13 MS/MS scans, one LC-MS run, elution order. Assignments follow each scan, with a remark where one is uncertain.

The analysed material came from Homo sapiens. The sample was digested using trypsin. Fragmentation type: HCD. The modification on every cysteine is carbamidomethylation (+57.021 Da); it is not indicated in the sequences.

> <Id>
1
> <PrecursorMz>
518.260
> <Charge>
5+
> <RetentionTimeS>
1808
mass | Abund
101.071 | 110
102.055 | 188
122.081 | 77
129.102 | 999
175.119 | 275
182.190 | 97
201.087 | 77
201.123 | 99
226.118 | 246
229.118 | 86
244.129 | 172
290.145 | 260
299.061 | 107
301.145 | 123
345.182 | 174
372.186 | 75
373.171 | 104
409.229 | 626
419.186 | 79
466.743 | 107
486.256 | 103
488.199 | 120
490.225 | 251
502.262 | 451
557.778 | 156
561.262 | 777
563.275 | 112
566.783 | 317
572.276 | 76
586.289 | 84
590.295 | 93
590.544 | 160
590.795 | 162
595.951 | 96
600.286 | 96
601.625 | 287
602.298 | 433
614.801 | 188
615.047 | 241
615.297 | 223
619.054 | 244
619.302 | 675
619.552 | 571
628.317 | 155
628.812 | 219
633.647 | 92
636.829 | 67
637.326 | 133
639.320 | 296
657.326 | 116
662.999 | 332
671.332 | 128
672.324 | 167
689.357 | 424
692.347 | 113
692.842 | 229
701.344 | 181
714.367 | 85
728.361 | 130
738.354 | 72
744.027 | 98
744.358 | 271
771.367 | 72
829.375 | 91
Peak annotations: y1 +R at 175.119 | y2 +D at 290.145 | y3 +E at 419.186 | y4 +A at 490.225 | y5 +A at 561.262 | y6 +K at 689.357 | y6 2+ at 345.182 | y7 2+ +K at 409.229 | y8 2+ +D at 466.743 | y9 2+ +A at 502.262 | y10 2+ +E at 566.783 | y11 2+ +A at 602.298 | y16 3+ at 601.625 | y17 3+ +L at 639.320 | y18 3+ +A at 662.999 | y20 3+ +EN at 744.027 | b2 +LD at 229.118 | b4 +KE at 486.256 | b6 +NA at 671.332 | b11 2+ at 628.317 | b12 2+ +Q at 692.347 | y6-NH3 at 672.324 | y10-H2O 2+ at 557.778 | y12-H2O 2+ at 657.326 | a2 at 201.123 | int. AE at 201.087 | int. DK at 244.129 | int. KEN at 372.186 | int. DKE at 373.171 | imm. Q at 101.071 | imm. E at 102.055 | b12 2+ 13C at 692.842 | y20 3+ 13C at 744.358
Peptide: LDKENALDRAEQAEADKKAAEDR selected as M+1
Posterior probability: 35%
Competing matches: LDKEN[+0.9840]ALDRAEQAEADKKAAEDR, probability 30%; LDKENALDRAEQ[+0.9840]AEADKKAAEDR, probability 25%

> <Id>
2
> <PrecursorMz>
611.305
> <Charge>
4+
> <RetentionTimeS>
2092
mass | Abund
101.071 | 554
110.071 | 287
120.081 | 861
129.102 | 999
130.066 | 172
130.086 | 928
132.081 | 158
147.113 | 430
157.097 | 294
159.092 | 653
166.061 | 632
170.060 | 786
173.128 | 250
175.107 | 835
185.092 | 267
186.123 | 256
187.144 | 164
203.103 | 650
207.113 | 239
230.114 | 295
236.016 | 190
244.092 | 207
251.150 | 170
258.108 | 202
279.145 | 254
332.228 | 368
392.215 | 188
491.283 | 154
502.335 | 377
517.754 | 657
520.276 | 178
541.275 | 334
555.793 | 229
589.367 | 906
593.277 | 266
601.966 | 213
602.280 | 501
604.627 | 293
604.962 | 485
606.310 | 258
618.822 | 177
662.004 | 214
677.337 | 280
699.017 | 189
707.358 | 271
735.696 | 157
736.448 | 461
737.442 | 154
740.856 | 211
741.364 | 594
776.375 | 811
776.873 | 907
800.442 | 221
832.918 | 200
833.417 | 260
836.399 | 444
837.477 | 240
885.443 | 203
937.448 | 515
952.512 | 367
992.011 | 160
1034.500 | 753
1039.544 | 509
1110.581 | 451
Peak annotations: y1 +K at 147.113 | y3 +GK at 332.228 | y5 +GI at 502.335 | y6 +S at 589.367 | y8 +TF at 837.477 | y9 +D at 952.512 | y10 +S at 1039.544 | y10 2+ at 520.276 | y11 +A at 1110.581 | y11 2+ at 555.793 | y13 2+ +N[+0.9840]Q at 677.337 | y19 2+ at 992.011 | b2 +TT at 203.103 | y1-H2O at 129.102 | y1-NH3 at 130.086 | b2-H2O at 185.092 | a2 at 175.107 | imm. Q at 101.071 | imm. F at 120.081
Peptide: TTQETIDKTAN[+0.9840]QASDTFSGIGKK
Posterior probability: 60%
Competing matches: TTQETIDKTANQ[+0.9840]ASDTFSGIGKK, probability 35%

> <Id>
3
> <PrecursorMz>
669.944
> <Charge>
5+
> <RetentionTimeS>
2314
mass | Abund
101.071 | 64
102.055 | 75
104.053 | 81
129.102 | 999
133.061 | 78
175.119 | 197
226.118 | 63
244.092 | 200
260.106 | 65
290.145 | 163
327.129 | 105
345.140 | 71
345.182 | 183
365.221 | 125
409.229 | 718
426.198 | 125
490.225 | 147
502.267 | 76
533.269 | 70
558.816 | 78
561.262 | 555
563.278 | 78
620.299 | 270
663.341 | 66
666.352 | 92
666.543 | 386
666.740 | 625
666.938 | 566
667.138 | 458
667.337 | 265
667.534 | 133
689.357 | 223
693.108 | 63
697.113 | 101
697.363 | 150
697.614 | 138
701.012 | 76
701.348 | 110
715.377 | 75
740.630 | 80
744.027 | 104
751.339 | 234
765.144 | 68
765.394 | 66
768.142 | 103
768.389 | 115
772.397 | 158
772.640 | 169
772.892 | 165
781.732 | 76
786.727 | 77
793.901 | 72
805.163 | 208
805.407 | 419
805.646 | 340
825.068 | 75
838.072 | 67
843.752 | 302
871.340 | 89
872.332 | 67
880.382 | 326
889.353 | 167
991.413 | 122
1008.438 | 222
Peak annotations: y1 +R at 175.119 | y2 +D at 290.145 | y4 +AE at 490.225 | y5 +A at 561.262 | y6 +K at 689.357 | y6 2+ at 345.182 | y7 2+ +K at 409.229 | y15 3+ at 563.278 | y19 3+ at 701.012 | y20 3+ +E at 744.027 | y21 3+ +K at 786.727 | y22 3+ +D at 825.068 | b9 2+ at 558.816 | b20 3+ at 781.732 | b21 3+ +A at 805.407 | b22 3+ +D at 843.752 | precursor-NH3 5+ at 666.543 | imm. Q at 101.071 | imm. E at 102.055 | imm. M at 104.053 | precursor-NH3 5+ 13C at 666.740 | precursor-NH3 5+ 13C2 at 666.938 | precursor-NH3 5+ 13C3 at 667.138 | y19 3+ 13C at 701.348
Peptide: KMQMLKLDKENALDRAEQAEADKKAAEDR
Posterior probability: 90%
Competing matches: none

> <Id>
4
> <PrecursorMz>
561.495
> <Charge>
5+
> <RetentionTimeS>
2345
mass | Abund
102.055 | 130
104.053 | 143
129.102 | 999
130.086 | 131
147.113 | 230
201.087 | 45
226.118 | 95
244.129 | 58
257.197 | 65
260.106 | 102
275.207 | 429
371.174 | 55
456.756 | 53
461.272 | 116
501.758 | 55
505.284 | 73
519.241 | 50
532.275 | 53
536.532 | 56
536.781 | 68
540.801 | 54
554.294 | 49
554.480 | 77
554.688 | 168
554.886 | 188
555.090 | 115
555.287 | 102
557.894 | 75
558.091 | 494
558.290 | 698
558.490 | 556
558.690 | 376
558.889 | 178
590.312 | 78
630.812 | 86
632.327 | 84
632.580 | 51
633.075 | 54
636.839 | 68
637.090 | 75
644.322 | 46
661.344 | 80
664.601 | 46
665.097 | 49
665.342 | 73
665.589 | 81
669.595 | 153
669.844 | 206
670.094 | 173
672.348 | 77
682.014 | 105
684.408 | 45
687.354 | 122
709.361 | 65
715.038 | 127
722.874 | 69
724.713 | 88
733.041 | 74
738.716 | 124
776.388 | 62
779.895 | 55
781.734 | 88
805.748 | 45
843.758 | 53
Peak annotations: y1 +K at 147.113 | y2 +K at 275.207 | y4 +AD at 461.272 | y5 +E at 590.312 | y11 2+ at 630.812 | y12 2+ +L at 687.354 | y13 2+ +A at 722.874 | y14 2+ +N at 779.895 | y17 3+ +DKE at 644.322 | y18 3+ +L at 682.014 | y19 3+ +K at 724.713 | b4 at 519.241 | b5 +L at 632.327 | b17 3+ at 672.348 | b18 3+ +Q at 715.038 | b19 3+ +A at 738.716 | b20 3+ +E at 781.734 | b22 3+ +AD at 843.758 | y1-H2O at 129.102 | y1-NH3 at 130.086 | y2-H2O at 257.197 | b3-NH3 at 371.174 | precursor-H2O 5+ at 557.894 | precursor-NH3 5+ at 558.091 | imm. E at 102.055 | imm. M at 104.053 | precursor-NH3 5+ 13C at 558.290 | precursor-NH3 5+ 13C2 at 558.490 | precursor-NH3 5+ 13C3 at 558.690
Peptide: KMQMLKLDKENALDRAEQAEADKK
Posterior probability: 50%
Competing matches: KMQMLKLDKENAIDRAEQAEADKK, probability 50%

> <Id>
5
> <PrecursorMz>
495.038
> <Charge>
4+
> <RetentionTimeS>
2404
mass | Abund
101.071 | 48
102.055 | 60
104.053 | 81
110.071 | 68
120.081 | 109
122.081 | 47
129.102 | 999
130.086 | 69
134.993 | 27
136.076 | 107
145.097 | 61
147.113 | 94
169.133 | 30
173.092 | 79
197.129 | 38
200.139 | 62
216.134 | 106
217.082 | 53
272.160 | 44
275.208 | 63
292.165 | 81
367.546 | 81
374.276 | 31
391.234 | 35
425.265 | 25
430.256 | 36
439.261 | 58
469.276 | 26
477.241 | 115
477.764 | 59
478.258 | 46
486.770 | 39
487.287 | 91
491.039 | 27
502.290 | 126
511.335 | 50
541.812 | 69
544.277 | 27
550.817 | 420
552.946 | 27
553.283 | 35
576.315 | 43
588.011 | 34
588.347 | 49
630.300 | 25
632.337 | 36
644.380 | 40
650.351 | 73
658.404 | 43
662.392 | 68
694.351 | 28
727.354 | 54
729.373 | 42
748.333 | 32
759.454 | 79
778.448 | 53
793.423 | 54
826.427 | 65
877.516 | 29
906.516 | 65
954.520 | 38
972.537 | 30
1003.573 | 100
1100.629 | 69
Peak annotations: y1 +K at 147.113 | y2 +K at 275.208 | y3 +V at 374.276 | y4 +H at 511.335 | y5 +F at 658.404 | y6 +T at 759.454 | y7 +F at 906.516 | y8 +P at 1003.573 | y8 2+ at 502.290 | y9 +P at 1100.629 | y9 2+ at 550.817 | y9 3+ at 367.546 | y15 3+ at 588.011 | b2 +SK at 216.134 | b5 +TAV at 487.287 | b6 +Y at 650.351 | b7 +K at 778.448 | b8 +V at 877.516 | b8 2+ at 439.261 | y1-H2O at 129.102 | y1-NH3 at 130.086 | y9-H2O 2+ at 541.812 | b5-H2O at 469.276 | b6-H2O at 632.337 | b8-H2O 2+ at 430.256 | b14-H2O 2+ at 793.423 | int. TA-CO at 145.097 | int. VP-CO at 169.133 | int. TA at 173.092 | int. VP at 197.129 | int. TAV at 272.160 | int. YK at 292.165 | int. VYK at 391.234 | int. PFTFH at 630.300 | int. PPFTFH at 727.354 | int. PFTFHV at 729.373 | imm. H at 110.071 | imm. F at 120.081 | imm. Y at 136.076 | y15 3+ 13C at 588.347
Peptide: SKTAVYKVPPFTFHVKK
Posterior probability: 99%
Competing matches: none

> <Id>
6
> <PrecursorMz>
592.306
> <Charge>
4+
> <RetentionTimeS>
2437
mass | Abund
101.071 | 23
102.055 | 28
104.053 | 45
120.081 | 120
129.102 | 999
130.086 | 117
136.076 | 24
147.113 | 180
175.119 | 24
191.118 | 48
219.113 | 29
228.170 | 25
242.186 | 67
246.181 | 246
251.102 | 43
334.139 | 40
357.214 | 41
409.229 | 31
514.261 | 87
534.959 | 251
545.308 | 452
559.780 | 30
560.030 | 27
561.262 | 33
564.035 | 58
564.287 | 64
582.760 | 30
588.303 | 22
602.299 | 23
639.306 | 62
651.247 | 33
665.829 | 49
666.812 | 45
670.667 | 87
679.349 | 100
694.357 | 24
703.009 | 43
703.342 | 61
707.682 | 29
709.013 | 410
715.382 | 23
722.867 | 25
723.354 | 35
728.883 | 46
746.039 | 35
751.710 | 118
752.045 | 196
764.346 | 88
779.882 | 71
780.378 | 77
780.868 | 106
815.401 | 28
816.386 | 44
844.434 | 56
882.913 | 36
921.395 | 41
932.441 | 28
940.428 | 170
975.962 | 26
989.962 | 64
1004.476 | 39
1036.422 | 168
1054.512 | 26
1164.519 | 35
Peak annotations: y1 +K at 147.113 | y2 +V at 246.181 | y9 2+ at 545.308 | y13 3+ at 534.959 | y16 3+ +YED at 670.667 | y17 3+ +D at 709.013 | y18 3+ +K at 751.710 | y18 4+ at 564.035 | b2 +LK at 242.186 | b3 +D at 357.214 | b6 +YED at 764.346 | b10 2+ at 639.306 | b17 3+ at 707.682 | y1-H2O at 129.102 | y1-NH3 at 130.086 | y2-H2O at 228.170 | y17-NH3 2+ at 1054.512 | int. EDLR at 514.261 | imm. E at 102.055 | imm. M at 104.053 | imm. Y at 136.076 | y18 4+ 13C at 564.287 | y18 3+ 13C at 752.045
Peptide: LKDYEDLREDMRGKELEVK
Posterior probability: 90%
Competing matches: none

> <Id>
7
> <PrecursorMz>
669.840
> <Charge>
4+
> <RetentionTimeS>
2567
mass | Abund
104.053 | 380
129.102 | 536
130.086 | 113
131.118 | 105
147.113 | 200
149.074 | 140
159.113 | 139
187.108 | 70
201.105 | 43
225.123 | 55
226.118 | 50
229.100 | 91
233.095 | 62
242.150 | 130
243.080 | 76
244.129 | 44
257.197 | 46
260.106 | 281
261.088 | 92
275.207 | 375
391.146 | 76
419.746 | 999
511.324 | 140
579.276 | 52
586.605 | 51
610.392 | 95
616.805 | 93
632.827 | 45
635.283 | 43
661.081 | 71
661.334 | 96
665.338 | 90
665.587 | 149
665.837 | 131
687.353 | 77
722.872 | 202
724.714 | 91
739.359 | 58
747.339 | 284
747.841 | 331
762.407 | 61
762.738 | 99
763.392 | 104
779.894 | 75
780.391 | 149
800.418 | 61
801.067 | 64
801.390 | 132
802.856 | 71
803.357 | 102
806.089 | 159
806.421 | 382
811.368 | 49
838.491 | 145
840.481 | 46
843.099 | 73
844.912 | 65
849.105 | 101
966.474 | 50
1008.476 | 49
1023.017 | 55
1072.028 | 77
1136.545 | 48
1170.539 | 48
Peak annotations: y1 +K at 147.113 | y2 +K at 275.207 | y12 2+ at 687.353 | y13 2+ +A at 722.872 | y14 2+ +N[+0.9840] at 780.391 | y15 2+ +E at 844.912 | y17 2+ +DK at 966.474 | y18 2+ +L at 1023.017 | y20 3+ +LK at 762.738 | y21 3+ +M at 806.421 | y22 3+ +Q at 849.105 | b2 +MQ at 260.106 | b3 +M at 391.146 | b10 2+ at 616.805 | b19 3+ at 739.359 | b21 3+ +AD at 801.390 | y1-H2O at 129.102 | y1-NH3 at 130.086 | y2-H2O at 257.197 | y3-NH3 2+ at 187.108 | b2-NH3 at 243.080 | precursor-H2O 4+ at 665.338 | precursor-NH3 4+ at 665.587 | imm. M at 104.053 | precursor-NH3 4+ 13C at 665.837
Peptide: MQMLKLDKEN[+0.9840]AIDRAEQAEADKK
Posterior probability: 50%
Competing matches: MQMLKLDKEN[+0.9840]ALDRAEQAEADKK, probability 50%

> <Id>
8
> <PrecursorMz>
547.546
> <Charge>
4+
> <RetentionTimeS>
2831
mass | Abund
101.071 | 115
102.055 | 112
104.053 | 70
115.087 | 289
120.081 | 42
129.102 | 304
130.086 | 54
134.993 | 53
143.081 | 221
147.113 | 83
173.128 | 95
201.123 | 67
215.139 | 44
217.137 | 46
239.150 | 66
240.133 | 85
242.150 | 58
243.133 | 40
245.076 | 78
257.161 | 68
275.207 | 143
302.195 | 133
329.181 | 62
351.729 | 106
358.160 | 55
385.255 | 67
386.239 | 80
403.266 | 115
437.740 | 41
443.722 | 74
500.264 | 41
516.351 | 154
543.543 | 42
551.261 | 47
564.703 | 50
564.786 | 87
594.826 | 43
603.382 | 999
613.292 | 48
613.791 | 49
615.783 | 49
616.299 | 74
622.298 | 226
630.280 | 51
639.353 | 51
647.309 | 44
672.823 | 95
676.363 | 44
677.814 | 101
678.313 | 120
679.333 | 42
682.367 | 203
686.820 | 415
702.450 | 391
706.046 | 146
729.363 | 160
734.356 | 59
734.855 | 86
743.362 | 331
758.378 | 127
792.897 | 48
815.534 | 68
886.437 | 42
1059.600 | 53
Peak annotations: y1 +K at 147.113 | y2 +K at 275.207 | y3 +Q at 403.266 | y4 +L at 516.351 | y5 +S at 603.382 | y5 2+ at 302.195 | y6 +V at 702.450 | y6 2+ at 351.729 | y7 +L at 815.534 | y9 +DE at 1059.600 | y10 2+ +E at 594.826 | y16 3+ at 639.353 | y17 3+ +E at 682.367 | y18 3+ +A at 706.046 | b2 +AA at 143.081 | b6 at 630.280 | b7 +K at 758.378 | b8 +Q at 886.437 | b8 2+ at 443.722 | b9 2+ +L at 500.264 | b10 2+ +E at 564.786 | b11 2+ +D at 622.298 | b12 2+ +E at 686.820 | b13 2+ +L at 743.362 | b14 2+ +V at 792.897 | y1-H2O at 129.102 | y1-NH3 at 130.086 | y3-H2O at 385.255 | y3-NH3 at 386.239 | b11-H2O 2+ at 613.292 | b11-NH3 2+ at 613.791 | b12-H2O 2+ at 677.814 | b12-NH3 2+ at 678.313 | b13-H2O 2+ at 734.356 | b13-NH3 2+ at 734.855 | a2 at 115.087 | int. SL-CO at 173.128 | int. SL at 201.123 | int. LE-CO at 215.139 | int. QL at 242.150 | int. LE at 243.133 | int. ED at 245.076 | int. KQ at 257.161 | int. SLQ at 329.181 | int. LED at 358.160 | imm. Q at 101.071 | imm. E at 102.055
Peptide: AAEDRSKQLEDELVSLQKK
Posterior probability: 99%
Competing matches: none

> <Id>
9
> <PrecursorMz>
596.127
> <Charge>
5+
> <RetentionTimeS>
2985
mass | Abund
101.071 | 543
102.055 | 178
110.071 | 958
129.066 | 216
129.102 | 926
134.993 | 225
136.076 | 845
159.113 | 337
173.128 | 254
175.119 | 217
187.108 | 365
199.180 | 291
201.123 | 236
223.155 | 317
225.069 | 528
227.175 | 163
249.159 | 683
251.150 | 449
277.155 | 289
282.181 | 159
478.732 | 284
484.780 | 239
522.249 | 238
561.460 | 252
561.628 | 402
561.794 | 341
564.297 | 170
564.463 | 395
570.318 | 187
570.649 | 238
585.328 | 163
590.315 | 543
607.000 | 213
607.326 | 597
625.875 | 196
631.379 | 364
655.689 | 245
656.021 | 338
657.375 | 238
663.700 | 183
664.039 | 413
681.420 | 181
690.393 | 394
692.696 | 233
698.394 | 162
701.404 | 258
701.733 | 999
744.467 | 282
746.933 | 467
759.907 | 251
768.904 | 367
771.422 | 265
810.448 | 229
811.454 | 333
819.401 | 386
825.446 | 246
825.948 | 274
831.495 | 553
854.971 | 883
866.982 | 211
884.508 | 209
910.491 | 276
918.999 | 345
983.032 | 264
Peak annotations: y5 at 681.420 | y10 2+ at 625.875 | y11 2+ +E at 690.393 | y12 2+ +I at 746.933 | y13 2+ +E at 811.454 | y14 2+ +S at 854.971 | y14 3+ at 570.318 | y15 2+ +Q at 918.999 | y17 2+ +GA at 983.032 | y17 3+ at 655.689 | b2 +VS at 187.108 | b7 at 771.422 | b8 +L at 884.508 | y1-H2O at 129.102 | y15-NH3 2+ at 910.491 | b3-H2O at 282.181 | a2 at 159.113 | imm. Q at 101.071 | imm. E at 102.055 | imm. H at 110.071 | y14 3+ 13C at 570.649 | y17 3+ 13C at 656.021
Peptide: VSLLKDDLQGAQSEIEAKQEIQHLRK
Posterior probability: 90%
Competing matches: none

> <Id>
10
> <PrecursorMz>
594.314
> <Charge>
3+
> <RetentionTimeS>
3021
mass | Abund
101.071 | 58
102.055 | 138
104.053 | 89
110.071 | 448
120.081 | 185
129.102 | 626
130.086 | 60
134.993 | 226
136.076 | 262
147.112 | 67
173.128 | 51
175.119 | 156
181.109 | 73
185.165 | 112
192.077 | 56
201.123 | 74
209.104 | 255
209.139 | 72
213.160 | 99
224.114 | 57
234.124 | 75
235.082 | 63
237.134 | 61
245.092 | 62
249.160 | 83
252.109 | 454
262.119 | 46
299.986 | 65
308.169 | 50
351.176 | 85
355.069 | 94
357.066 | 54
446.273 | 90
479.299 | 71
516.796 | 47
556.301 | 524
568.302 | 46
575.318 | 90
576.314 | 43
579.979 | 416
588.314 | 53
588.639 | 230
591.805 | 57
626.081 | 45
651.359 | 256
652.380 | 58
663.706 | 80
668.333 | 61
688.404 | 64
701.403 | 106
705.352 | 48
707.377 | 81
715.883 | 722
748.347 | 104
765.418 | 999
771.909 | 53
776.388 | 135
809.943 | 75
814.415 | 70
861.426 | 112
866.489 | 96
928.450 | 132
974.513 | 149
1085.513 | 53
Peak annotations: y1 +R at 175.119 | y4 +IAS at 446.273 | y5 +E at 575.318 | y6 +I at 688.404 | y8 2+ +RL at 479.299 | y11 2+ +NTE at 651.359 | y12 2+ +E at 715.883 | y13 2+ +V at 765.418 | y14 3+ +H at 556.301 | b2 +[+43.0058]-AH at 252.109 | b3 +V at 351.176 | b11 2+ at 668.333 | y12-NH3 2+ at 707.377 | a2 at 224.114 | precursor-H2O 3+ at 588.314 | precursor-NH3 3+ at 588.639 | int. HV-CO at 209.139 | int. HV at 237.134 | imm. E at 102.055 | imm. H at 110.071
Peptide: [+43.0058]-AHVENTERLIEIASR
Posterior probability: 99%
Competing matches: none

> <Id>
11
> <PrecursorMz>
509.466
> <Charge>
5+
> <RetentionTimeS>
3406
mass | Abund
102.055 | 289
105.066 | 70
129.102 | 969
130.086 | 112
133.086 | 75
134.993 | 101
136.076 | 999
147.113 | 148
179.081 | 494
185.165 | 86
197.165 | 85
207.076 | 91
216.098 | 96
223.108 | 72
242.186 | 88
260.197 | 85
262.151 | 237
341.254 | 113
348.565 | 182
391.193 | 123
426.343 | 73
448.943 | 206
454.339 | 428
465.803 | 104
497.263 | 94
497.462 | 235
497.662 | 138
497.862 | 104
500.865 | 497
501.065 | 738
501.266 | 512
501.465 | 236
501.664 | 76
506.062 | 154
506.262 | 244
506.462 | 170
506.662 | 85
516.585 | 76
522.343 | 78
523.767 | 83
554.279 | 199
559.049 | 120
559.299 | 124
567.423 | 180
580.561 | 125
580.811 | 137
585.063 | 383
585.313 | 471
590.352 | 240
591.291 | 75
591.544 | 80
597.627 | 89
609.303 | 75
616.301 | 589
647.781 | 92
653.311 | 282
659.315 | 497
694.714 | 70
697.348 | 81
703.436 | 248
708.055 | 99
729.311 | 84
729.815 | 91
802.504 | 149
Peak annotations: y1 +K at 147.113 | y2 +L at 260.197 | y5 +SDK at 590.352 | y6 +L at 703.436 | y7 +V at 802.504 | y8 2+ +K at 465.803 | y9 2+ +I at 522.343 | y9 3+ at 348.565 | y17 3+ at 708.055 | b1 +[+43.0058]-Y at 207.076 | y1-H2O at 129.102 | y1-NH3 at 130.086 | y2-H2O at 242.186 | a1 at 179.081 | precursor-NH3 5+ at 506.062 | int. IKV at 341.254 | int. IKVL at 454.339 | imm. E at 102.055 | imm. Y at 136.076 | precursor-NH3 5+ 13C at 506.262 | precursor-NH3 5+ 13C2 at 506.462 | precursor-NH3 5+ 13C3 at 506.662
Peptide: [+43.0058]-YSQKEDRYEEEIKVLSDKLK
Posterior probability: 90%
Competing matches: none

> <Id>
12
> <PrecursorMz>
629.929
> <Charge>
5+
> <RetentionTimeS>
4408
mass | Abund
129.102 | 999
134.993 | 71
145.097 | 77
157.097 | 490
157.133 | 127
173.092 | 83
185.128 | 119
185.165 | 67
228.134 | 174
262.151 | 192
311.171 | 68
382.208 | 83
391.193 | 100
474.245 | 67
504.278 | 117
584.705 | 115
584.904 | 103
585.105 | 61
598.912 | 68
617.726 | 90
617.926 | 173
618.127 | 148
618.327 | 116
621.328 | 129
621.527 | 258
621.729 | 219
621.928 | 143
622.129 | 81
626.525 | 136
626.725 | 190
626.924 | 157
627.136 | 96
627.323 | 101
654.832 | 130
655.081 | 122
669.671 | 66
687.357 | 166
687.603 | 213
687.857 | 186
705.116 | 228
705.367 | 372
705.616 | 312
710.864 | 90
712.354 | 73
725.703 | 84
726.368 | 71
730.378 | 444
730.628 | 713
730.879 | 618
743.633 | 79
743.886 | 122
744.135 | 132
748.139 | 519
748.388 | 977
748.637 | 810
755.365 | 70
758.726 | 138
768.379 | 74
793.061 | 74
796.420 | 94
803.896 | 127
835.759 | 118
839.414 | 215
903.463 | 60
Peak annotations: y2 +SR at 262.151 | y3 +E at 391.193 | y4 +I at 504.278 | y12 2+ at 710.864 | y12 3+ at 474.245 | y13 2+ +D at 768.379 | y14 2+ +A at 803.896 | y15 2+ +A at 839.414 | y16 2+ +K at 903.463 | y19 3+ +EAE at 712.354 | y20 3+ +E at 755.365 | y21 3+ +L at 793.061 | y22 3+ +K at 835.759 | b1 +[+43.0058]-L at 157.097 | b2 +A at 228.134 | b3-H2O at 311.171 | b4-H2O at 382.208 | a1 at 129.102 | precursor-NH3 5+ at 626.525 | precursor-NH3 5+ 13C at 626.725 | precursor-NH3 5+ 13C2 at 626.924
Peptide: [+43.0058]-LATALQKLEEAEKAADESERGMKVIESR
Posterior probability: 99%
Competing matches: none

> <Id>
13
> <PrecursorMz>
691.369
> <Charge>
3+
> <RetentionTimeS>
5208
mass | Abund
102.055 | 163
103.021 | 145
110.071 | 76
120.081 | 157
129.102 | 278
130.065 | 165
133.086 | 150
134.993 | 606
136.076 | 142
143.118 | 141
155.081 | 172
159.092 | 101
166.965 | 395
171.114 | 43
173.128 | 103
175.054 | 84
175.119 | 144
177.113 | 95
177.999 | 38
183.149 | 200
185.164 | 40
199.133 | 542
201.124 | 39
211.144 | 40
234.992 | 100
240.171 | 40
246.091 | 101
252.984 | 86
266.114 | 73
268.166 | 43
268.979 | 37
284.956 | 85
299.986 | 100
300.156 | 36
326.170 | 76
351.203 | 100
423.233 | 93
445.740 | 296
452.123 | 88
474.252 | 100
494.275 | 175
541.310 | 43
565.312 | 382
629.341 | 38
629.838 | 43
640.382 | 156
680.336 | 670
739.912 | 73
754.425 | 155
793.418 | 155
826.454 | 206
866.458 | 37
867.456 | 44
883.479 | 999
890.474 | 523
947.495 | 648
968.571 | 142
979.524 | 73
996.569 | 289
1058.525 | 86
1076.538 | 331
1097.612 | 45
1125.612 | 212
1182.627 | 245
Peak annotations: y1 +R at 175.119 | y3 +FT at 423.233 | y4 +A at 494.275 | y5 +A at 565.312 | y6 +D at 680.336 | y7 +I at 793.418 | y8 +P at 890.474 | y8 2+ at 445.740 | y9 +G at 947.495 | y9 2+ at 474.252 | y10 +E at 1076.538 | b4 at 541.310 | b5 +V at 640.382 | b6 +W at 826.454 | b7 +G at 883.479 | b8 +I at 996.569 | b9 +E at 1125.612 | b10 +G at 1182.627 | y10-H2O at 1058.525 | b7-NH3 at 866.458 | a1 at 129.102 | a8 at 968.571 | a9 at 1097.612 | int. GI-CO at 143.118 | int. GP at 155.081 | int. GI at 171.114 | int. PI-CO at 183.149 | int. PI at 211.144 | int. GPI at 268.166 | int. GIE at 300.156 | int. PID at 326.170 | imm. E at 102.055 | imm. F at 120.081 | imm. W at 159.092
Peptide: [+43.0058]-LIRDVWGIEGPIDAAFTR
Posterior probability: 99%
Competing matches: none